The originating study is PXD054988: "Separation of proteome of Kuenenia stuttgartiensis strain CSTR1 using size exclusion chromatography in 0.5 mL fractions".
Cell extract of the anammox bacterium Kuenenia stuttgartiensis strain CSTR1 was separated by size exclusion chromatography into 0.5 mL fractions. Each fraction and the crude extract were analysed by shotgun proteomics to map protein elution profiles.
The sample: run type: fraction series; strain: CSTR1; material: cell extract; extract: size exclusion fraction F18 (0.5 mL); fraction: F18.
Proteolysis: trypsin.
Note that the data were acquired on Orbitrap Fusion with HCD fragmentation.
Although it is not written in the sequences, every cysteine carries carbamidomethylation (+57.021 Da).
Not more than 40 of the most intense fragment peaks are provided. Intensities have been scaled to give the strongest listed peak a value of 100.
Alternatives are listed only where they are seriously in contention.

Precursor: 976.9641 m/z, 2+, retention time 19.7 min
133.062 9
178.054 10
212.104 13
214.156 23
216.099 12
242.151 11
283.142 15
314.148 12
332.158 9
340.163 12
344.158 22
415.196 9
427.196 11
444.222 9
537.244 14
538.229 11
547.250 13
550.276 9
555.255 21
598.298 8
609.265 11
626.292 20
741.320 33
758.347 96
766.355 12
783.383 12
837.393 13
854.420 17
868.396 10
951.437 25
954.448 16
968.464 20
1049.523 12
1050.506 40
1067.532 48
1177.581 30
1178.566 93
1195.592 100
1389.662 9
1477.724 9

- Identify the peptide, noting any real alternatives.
  QIFGAEHANVQPNAGSQAN (confident, 99%)

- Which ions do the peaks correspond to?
  1195.592 = b11 | 758.347 = y8 | 1178.566 = b11-17 | 1067.532 = b10 | 1050.506 = b10-17 | 741.320 = y8-17 | 1177.581 = b11-18 | 951.437 = b9-17 | 214.156 = a2 | 344.158 = AGSQ internal | 555.255 = PNAGSQ internal | 968.464 = b9 | 854.420 = b8 | 283.142 = PNA internal | 212.104 = PN internal | 547.250 = y6 | 837.393 = b8-17 | 340.163 = QPN internal | 216.099 = SQ internal | 783.383 = b7 | 1049.523 = b10-18 | 766.355 = b7-17 | 314.148 = y3-18 | 242.151 = b2 | 427.196 = PNAGS internal | 868.396 = y9-18 | 133.062 = y1 | 332.158 = y3 | 1389.662 = b13-17 | 1477.724 = b14 | 598.298 = b11^2